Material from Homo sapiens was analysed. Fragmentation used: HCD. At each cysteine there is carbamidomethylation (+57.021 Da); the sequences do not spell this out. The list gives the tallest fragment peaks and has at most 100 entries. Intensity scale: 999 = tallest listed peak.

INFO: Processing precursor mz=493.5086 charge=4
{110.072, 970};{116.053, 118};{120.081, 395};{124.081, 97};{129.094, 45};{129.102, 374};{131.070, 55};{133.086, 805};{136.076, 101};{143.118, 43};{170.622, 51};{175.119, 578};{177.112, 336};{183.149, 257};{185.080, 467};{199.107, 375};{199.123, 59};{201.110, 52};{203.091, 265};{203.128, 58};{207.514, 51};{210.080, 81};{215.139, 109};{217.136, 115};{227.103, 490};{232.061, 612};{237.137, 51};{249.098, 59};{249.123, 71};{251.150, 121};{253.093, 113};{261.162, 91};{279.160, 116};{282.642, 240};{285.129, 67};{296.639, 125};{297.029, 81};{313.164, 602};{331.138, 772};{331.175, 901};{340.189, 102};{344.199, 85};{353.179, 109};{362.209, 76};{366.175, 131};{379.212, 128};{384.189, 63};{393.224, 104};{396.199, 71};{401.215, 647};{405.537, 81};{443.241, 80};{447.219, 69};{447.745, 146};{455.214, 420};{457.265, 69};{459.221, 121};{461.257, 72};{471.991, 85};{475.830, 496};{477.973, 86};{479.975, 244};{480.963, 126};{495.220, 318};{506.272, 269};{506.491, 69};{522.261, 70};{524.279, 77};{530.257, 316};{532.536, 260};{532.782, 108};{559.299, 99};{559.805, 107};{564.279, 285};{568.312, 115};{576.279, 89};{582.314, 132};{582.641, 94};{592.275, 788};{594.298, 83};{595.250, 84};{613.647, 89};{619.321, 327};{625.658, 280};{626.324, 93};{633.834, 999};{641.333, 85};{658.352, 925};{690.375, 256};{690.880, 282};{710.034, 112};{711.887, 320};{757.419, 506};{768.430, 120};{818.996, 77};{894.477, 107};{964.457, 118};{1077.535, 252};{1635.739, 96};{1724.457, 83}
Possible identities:
1. PEIDHIMQLHVKEPER (confidence 0.99)
Formula: C86H139N25O26S | Monoisotopic mass: 1970.0044 Da | Error: +0.5 ppm | Explained intensity: 47% | Backbone bonds with an ion: 13 of 15 | Precursor neutral mass: 1970.005 Da | Order not shown by the fragments: P1-E2, P14-E15
Interpreted peaks: 175.119 [y1]; 401.215 [y3]; 201.110 [y3^2]; 530.257 [y4]; 658.352 [y5]; 757.419 [y6]; 379.212 [y6^2]; 894.477 [y7]; 447.745 [y7^2]; 568.312 [y9^2]; 633.834 [y10^2]; 690.375 [y11^2]; 506.272 [y12^3]; 582.314 [y14^3]; 227.103 [b2]; 340.189 [b3]; 455.214 [b4]; 592.275 [b5]; 296.639 [b5^2]; 353.179 [b6^2]; 964.457 [b8]; 1077.535 [b9]; 405.537 [b10^3]; 524.279 [b13^3]; 384.189 [y3-NH3]; 641.333 [y5-NH3]; 559.805 [y9-NH3^2]; 199.107 [a2]; 564.279 [a5]; 237.137 [int. HV]; 251.150 [int. HI]; 253.093 [int. DH]; 366.175 [int. IDH]; 495.220 [int. EIDH]; 110.072 [immonium H]; 690.880 [y11^2+i]